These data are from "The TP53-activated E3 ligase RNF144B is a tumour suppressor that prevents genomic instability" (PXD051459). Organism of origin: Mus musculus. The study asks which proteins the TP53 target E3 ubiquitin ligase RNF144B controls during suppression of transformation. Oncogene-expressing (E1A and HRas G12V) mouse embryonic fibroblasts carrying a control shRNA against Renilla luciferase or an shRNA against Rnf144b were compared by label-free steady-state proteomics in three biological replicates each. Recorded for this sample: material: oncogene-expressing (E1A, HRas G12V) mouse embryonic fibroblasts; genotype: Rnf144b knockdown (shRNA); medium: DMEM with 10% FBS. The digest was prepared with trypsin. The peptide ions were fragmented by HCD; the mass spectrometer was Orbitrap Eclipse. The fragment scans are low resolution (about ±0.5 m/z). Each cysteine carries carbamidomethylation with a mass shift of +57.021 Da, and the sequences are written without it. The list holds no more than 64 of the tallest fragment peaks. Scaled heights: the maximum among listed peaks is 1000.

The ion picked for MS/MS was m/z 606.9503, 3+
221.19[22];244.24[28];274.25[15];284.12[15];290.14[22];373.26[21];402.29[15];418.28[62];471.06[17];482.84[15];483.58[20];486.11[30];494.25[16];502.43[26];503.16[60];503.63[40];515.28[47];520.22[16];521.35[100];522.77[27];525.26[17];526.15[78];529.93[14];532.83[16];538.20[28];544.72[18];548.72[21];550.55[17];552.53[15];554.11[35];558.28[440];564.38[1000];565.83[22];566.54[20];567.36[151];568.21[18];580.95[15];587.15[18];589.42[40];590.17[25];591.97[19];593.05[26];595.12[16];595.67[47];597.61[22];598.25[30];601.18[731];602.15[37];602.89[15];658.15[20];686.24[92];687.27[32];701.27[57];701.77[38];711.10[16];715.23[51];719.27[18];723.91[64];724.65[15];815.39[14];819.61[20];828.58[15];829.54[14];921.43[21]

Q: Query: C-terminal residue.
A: The residue is lysine (K).

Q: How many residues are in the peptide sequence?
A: It has 14 residues.

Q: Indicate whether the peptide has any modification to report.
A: No, none to report.

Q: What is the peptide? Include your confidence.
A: ESRPSEEREWDRDK
Certainty: 99%
Alternatives: nothing close

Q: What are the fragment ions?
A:
  373.26 b3
  418.28 y3
  515.28 y4-H2O
  564.38 y13³⁺
  567.36 y8²⁺
  601.18 precursor-H2O³⁺
  686.24 b6
  687.27 b6 isotope
  723.91 y11²⁺